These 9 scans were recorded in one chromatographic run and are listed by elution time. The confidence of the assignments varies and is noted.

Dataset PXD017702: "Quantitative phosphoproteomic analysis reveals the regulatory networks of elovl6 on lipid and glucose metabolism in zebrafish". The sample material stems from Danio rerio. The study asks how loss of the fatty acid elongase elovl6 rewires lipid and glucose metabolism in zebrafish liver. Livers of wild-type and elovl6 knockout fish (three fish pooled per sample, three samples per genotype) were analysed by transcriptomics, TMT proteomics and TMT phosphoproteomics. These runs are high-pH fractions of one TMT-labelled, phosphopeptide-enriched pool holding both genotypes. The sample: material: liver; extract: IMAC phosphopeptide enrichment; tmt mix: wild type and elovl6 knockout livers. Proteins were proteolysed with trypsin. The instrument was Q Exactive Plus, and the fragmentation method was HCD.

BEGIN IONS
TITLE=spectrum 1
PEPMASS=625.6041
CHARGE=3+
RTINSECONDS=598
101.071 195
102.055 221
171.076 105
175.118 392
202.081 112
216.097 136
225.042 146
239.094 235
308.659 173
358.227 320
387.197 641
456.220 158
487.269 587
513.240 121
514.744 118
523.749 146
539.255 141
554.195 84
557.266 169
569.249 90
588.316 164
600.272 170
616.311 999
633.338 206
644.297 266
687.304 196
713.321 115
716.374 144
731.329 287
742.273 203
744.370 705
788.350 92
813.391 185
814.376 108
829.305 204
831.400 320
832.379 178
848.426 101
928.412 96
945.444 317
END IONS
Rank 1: (+229.16)-QEEQSNTSSTS(+79.97)PDR
Conf.: confident
Other contenders: none in contention
Labelled peaks: 175.118 y1 | 387.197 y3 | 554.195 y4 | 742.273 y6 | 829.305 y7 | 358.227 b1 | 487.269 b2 | 616.311 b3 | 744.370 b4 | 831.400 b5 | 945.444 b6 | 456.220 y4-H3PO4 | 557.266 y5-H3PO4 | 644.297 y6-H3PO4 | 731.329 y7-H3PO4 | 832.379 y8-H3PO4 | 813.391 b5-H2O | 814.376 b5-NH3 | 928.412 b6-NH3 | 588.316 a3 | 716.374 a4 | 202.081 int. SN | 216.097 int. QS | 101.071 imm Q | 102.055 imm E

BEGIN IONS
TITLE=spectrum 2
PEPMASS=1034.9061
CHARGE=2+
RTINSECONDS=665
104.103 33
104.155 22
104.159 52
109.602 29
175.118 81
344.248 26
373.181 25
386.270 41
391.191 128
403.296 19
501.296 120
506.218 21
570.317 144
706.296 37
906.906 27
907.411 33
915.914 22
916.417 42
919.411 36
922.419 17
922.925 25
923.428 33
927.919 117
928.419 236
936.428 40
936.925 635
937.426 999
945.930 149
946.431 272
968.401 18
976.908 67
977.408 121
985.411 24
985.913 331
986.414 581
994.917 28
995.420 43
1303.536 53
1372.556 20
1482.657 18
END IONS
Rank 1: (+229.16)-RDS(+79.97)PSNS(+79.97)TEAEDSER
Conf.: possible
Other contenders: (+229.16)-RDS(+79.97)PS(+79.97)NSTEAEDSER, unlikely; (+229.16)-RDS(+79.97)PSNST(+79.97)EAEDSER, unlikely
Labelled peaks for the leading candidate: 175.118 y1 | 391.191 y3 | 506.218 y4 | 706.296 y6 | 386.270 b1 | 501.296 b2 | 373.181 y3-H2O | 1303.536 y12-H3PO4 | 570.317 b3-H3PO4 | 985.913 parent-H3PO4++ | 986.414 parent-H3PO4++ M+1

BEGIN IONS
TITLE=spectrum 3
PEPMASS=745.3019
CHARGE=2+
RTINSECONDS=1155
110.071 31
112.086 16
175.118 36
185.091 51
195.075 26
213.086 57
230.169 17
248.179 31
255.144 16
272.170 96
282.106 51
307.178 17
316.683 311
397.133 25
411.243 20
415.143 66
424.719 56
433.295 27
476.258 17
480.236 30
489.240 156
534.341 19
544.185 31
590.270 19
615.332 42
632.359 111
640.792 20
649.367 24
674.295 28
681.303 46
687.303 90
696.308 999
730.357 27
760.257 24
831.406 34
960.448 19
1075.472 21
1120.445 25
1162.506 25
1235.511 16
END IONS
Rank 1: (+42.01)-S(+79.97)TSDETDGFRPR
Conf.: probable
Other contenders: (+42.01)-ST(+79.97)SDETDGFRPR, unlikely
Labelled peaks for the leading candidate: 175.118 y1 | 272.170 y2 | 632.359 y5 | 424.719 y7++ | 489.240 y8++ | 590.270 y10++ | 640.792 y11++ | 255.144 y2-NH3 | 411.243 y3-NH3 | 615.332 y5-NH3 | 730.357 y6-NH3 | 831.406 y7-NH3 | 960.448 y8-NH3 | 480.236 y8-H2O++ | 1075.472 y9-NH3 | 1162.506 y10-NH3 | 213.086 b2-H3PO4 | 415.143 b4-H3PO4 | 544.185 b5-H3PO4 | 760.257 b7-H3PO4 | 1120.445 b10-H3PO4 | 696.308 parent-H3PO4++ | 112.086 imm R-NH3

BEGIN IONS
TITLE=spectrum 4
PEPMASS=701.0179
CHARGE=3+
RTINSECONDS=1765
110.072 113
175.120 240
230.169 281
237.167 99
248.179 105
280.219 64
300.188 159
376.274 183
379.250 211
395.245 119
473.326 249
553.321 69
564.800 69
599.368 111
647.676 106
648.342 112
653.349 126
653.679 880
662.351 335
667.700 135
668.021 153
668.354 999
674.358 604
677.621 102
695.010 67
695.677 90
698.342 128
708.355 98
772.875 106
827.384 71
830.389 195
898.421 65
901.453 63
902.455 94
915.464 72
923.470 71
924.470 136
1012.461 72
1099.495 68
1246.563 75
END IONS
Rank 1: (+229.16)-K(+229.16)TS(+79.97)FSNAESFSTTR
Conf.: probable
Other contenders: (+229.16)-K(+229.16)T(+79.97)SFSNAESFSTTR, unlikely
Labelled peaks for the leading candidate: 175.120 y1 | 698.342 y6 | 827.384 y7 | 898.421 y8 | 1012.461 y9 | 1099.495 y10 | 1246.563 y11 | 379.250 b3-H3PO4++ | 553.321 b6-H3PO4++ | 668.354 parent-H3PO4+++ | 695.010 parent-H2O+++ | 230.169 whole tag

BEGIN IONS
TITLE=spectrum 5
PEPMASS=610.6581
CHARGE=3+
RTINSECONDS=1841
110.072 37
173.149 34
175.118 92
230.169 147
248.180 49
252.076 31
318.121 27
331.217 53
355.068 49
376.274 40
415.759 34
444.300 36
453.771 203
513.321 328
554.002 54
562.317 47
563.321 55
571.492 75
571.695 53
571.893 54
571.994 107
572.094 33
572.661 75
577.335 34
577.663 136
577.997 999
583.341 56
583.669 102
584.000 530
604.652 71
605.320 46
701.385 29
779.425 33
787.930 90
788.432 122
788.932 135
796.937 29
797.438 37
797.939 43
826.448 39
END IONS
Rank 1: (+229.16)-TLS(+79.97)PTDK(+229.16)LTC(+57.02)R
Conf.: confident
Other contenders: none in contention
Labelled peaks: 175.118 y1 | 453.771 y5++ | 331.217 b1 | 444.300 b2 | 318.121 y2-NH3 | 701.385 y10-H3PO4++ | 513.321 b3-H3PO4 | 826.448 b6-H3PO4 | 779.425 b10-H3PO4++ | 577.997 parent-H3PO4+++ | 604.652 parent-H2O+++ | 230.169 whole tag

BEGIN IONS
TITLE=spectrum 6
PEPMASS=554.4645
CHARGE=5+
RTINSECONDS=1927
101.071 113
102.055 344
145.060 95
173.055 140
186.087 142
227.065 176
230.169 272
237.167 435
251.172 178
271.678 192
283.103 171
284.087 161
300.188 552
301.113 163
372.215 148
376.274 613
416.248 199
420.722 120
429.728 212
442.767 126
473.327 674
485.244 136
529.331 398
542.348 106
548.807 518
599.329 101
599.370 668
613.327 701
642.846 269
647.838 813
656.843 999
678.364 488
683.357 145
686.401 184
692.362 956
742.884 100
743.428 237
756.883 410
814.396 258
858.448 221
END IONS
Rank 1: (+229.16)-WLAAGRPDESAEDGQDGSGS(+79.97)PK(+229.16)
Conf.: confident
Other contenders: none in contention
Labelled peaks: 376.274 y1 | 473.327 y2 | 237.167 y2++ | 416.248 b1 | 529.331 b2 | 442.767 b6++ | 548.807 b8++ | 613.327 b9++ | 656.843 b10++ | 692.362 b11++ | 756.883 b12++ | 814.396 b13++ | 542.348 y3-H3PO4 | 271.678 y3-H3PO4++ | 599.370 y4-H3PO4 | 300.188 y4-H3PO4++ | 686.401 y5-H3PO4 | 743.428 y6-H3PO4 | 372.215 y6-H3PO4++ | 858.448 y7-H3PO4 | 429.728 y7-H3PO4++ | 647.838 b10-H2O++ | 683.357 b11-H2O++ | 145.060 int. GS | 173.055 int. DG | 186.087 int. GQ | 301.113 int. DGQ | 101.071 imm Q | 102.055 imm E | 230.169 whole tag

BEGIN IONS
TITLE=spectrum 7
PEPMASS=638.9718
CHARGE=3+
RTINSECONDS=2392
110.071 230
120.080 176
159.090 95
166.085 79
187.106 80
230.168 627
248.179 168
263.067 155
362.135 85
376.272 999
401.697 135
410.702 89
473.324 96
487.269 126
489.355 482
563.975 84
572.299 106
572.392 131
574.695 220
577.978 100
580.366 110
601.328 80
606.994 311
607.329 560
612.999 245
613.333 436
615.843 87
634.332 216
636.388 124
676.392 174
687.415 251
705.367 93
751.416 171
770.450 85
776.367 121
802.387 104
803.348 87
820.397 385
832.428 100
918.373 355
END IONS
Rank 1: (+229.16)-STS(+79.97)FADVM(+15.99)DM(+15.99)LK(+229.16)
Conf.: possible
Other contenders: (+229.16)-ST(+79.97)SFADVM(+15.99)DM(+15.99)LK(+229.16), unlikely; (+229.16)-S(+79.97)TSFADVM(+15.99)DM(+15.99)LK(+229.16), unlikely
Labelled peaks for the leading candidate: 376.272 y1 | 489.355 y2 | 636.388 y3 | 751.416 y4 | 803.348 b5 | 918.373 b6 | 572.392 y3-CH4SO | 687.415 y4-CH4SO | 487.269 b3-H3PO4 | 634.332 b4-H3PO4 | 705.367 b5-H3PO4 | 820.397 b6-H3PO4 | 362.135 int. DVM(+15.99) | 120.080 imm F | 230.168 whole tag

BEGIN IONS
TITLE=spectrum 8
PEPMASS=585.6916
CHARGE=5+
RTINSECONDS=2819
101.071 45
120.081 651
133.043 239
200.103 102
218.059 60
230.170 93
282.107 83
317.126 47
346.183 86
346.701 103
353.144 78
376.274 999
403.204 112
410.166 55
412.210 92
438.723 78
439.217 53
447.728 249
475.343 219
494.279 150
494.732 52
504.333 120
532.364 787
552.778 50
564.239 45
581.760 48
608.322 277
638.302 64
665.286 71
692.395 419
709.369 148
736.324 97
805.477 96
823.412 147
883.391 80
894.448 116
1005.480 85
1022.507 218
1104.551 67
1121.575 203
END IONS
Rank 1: (+229.16)-TYNTNAQVPDS(+79.97)AGTATAFLC(+57.02)GVK(+229.16)
Conf.: possible
Other contenders: (+229.16)-TYNTNAQVPDSAGTAT(+79.97)AFLC(+57.02)GVK(+229.16), unlikely; (+229.16)-TYNTNAQVPDSAGT(+79.97)ATAFLC(+57.02)GVK(+229.16), unlikely
Labelled peaks for the leading candidate: 376.274 y1 | 475.343 y2 | 532.364 y3 | 692.395 y4 | 346.701 y4++ | 805.477 y5 | 494.279 b2 | 608.322 b3 | 709.369 b4 | 823.412 b5 | 894.448 b6 | 1022.507 b7 | 1121.575 b8 | 1005.480 b7-NH3 | 1104.551 b8-NH3 | 200.103 int. AQ | 218.059 int. C(+57.02)G | 317.126 int. C(+57.02)GV | 101.071 imm Q | 120.081 imm F | 133.043 imm C(cam) | 230.170 whole tag

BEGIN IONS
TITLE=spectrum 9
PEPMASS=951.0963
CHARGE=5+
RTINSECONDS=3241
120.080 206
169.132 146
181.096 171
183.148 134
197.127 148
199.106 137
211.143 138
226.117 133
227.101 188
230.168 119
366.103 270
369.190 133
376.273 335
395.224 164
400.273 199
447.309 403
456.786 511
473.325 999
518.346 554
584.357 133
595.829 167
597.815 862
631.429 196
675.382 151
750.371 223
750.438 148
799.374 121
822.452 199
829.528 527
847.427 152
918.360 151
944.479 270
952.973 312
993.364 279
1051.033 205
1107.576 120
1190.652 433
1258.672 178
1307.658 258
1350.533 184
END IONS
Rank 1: (+229.16)-VAPSPS(+79.97)PLLEHC(+57.02)PPLPVISQANPPPPPPDFVPST(+79.97)PTLAAK(+229.16)
Conf.: likely
Other contenders: (+229.16)-VAPSPS(+79.97)PLLEHC(+57.02)PPLPVISQANPPPPPPDFVPS(+79.97)TPTLAAK(+229.16), unlikely
Labelled peaks for the leading candidate: 376.273 y1 | 447.309 y2 | 518.346 y3 | 631.429 y4 | 829.528 y6 | 597.815 y9++ | 400.273 b2 | 584.357 b4 | 799.374 b12++ | 952.973 b15++ | 1051.033 b17++ | 1107.576 b18++ | 1307.658 b22++ | 456.786 y7-H3PO4++ | 1258.672 b22-H3PO4++ | 169.132 int. PV-CO | 181.096 int. PT-H2O | 183.148 int. PL-CO | 197.127 int. PV | 199.106 int. PT | 211.143 int. PL | 366.103 int. PST(+79.97) | 120.080 imm F | 230.168 whole tag